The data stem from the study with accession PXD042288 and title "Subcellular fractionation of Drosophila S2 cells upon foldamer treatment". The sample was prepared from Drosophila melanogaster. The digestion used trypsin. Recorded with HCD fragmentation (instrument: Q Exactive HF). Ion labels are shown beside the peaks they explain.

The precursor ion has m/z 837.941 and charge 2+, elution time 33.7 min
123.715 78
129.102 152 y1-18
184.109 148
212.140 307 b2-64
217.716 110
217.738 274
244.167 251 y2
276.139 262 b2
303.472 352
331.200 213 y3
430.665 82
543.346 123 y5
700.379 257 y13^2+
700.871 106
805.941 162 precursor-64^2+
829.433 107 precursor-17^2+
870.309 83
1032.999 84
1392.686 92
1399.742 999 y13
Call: M(+15.99)KPTNNSTLEVISPK
Certainty: 90%
Formula: C71H123N19O25S | Calculated monoisotopic mass: 1673.8658 Da | Intensity explained: 67% | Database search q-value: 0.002 | Measured neutral mass: 1673.867 Da | Stretches of unproven order: M1-K2, P3-E10, V11-I12, P14-K15